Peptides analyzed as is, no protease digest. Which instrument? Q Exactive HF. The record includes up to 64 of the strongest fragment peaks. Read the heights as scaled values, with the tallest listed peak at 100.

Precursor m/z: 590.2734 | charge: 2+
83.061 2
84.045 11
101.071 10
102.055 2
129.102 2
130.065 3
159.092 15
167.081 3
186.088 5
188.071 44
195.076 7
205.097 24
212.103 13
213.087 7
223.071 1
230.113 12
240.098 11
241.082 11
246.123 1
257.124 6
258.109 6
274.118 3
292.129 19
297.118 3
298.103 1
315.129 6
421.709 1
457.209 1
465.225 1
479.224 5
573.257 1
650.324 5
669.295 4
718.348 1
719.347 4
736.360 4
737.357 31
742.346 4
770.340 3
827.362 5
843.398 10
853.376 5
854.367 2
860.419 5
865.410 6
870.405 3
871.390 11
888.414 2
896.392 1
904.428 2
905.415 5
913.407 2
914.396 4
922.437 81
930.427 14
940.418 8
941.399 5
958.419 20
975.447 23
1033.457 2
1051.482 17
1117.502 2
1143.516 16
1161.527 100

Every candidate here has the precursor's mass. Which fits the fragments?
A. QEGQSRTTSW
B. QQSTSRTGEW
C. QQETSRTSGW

Result: A, QEGQSRTTSW. The counts of b and y ions that match are 11 for A, 4 for B and 4 for C.

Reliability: 0.99
What each peak is:
  205.097 y1 +W
  292.129 y2 +S
  650.324 y5 +RTT
  737.357 y6 +S
  865.410 y7 +Q
  922.437 y8 +G
  1051.482 y9 +E
  258.109 b2 +QE
  315.129 b3 +G
  888.414 b8
  975.447 b9 +S
  274.118 y2-H2O
  719.347 y6-H2O
  904.428 y8-H2O
  905.415 y8-NH3
  240.098 b2-H2O
  241.082 b2-NH3
  297.118 b3-H2O
  298.103 b3-NH3
  669.295 b6-NH3
  770.340 b7-NH3
  870.405 b8-H2O
  871.390 b8-NH3
  958.419 b9-NH3
  479.224 b9-H2O^2+
  101.071 a1
  230.113 a2
  860.419 a8
  186.088 internal GQ
  84.045 immonium E-H2O
  102.055 immonium E
  159.092 immonium W